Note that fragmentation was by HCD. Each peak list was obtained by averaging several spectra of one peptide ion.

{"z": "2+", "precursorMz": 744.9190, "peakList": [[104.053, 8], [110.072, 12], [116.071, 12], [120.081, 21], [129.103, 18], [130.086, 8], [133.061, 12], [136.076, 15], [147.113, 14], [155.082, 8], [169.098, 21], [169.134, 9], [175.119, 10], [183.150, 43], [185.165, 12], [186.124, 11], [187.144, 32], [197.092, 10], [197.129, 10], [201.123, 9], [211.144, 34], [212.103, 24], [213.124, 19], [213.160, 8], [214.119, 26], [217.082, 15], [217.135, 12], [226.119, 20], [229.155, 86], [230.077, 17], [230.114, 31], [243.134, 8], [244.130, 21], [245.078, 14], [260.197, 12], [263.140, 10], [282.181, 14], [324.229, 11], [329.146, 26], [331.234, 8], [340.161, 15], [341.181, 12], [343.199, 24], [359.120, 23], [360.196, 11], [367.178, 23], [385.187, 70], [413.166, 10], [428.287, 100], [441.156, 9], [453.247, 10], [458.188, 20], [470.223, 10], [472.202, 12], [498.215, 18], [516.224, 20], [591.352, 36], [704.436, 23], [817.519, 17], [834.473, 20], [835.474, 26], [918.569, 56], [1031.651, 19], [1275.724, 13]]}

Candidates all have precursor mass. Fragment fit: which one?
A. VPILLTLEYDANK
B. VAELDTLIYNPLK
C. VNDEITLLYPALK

C, VNDEITLLYPALK. Matched ions (b and y): 2 for A, 2 for B and 13 for C.

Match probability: 0.99
Fragment ions:
147.113 → y1
260.197 → y2
331.234 → y3
428.287 → y4
591.352 → y5
704.436 → y6
817.519 → y7
918.569 → y8
1031.651 → y9
1275.724 → y11
214.119 → b2
329.146 → b3
458.188 → b4
129.103 → y1-H2O
130.086 → y1-NH3
197.092 → b2-NH3
186.124 → a2
282.181 → internal PAL
359.120 → internal NDE
472.202 → internal NDEI
136.076 → immonium Y